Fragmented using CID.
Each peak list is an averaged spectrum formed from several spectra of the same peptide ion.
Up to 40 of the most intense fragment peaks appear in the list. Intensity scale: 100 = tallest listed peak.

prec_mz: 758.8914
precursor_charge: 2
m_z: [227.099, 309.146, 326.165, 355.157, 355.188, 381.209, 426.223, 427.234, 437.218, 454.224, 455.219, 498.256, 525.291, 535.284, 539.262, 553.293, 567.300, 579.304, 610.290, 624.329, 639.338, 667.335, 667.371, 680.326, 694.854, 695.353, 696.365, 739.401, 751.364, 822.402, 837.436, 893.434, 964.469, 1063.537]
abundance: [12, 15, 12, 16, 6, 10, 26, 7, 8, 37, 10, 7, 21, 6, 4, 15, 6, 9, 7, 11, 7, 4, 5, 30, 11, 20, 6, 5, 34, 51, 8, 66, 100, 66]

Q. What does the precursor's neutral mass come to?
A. Computed: 1515.768 Da. Method: (m/z − 1.00728) × 2.

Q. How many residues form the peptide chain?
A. It has 16 residues.

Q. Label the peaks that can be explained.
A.
680.326	y6
751.364	y7 +A
822.402	y8 +A
893.434	y9 +A
964.469	y10 +A
1063.537	y11 +V
694.854	y14 2+ +PEV
355.157	b4
454.224	b5 +V
553.293	b6 +V
624.329	b7 +A
837.436	b10 +AAA
535.284	b6-H2O
426.223	a5
525.291	a6
227.099	internal-PE
326.165	internal-PEV
567.300	internal-PEVVAA

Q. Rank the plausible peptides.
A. AGPEVVAAAAAAYAER (prob. 0.99)

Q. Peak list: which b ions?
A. b4, b5, b6, b7 and b10.

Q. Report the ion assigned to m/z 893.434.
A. Peak m/z 893.434 -> y9: the last 9 residues (AAAAAYAER), charge 1+.

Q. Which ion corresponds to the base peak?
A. The ion y10 gives the peak at m/z 964.469; it corresponds to the last 10 residues (AAAAAAYAER), charge 1+.

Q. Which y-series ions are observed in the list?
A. y6, y7, y8, y9, y10, y11 and y14.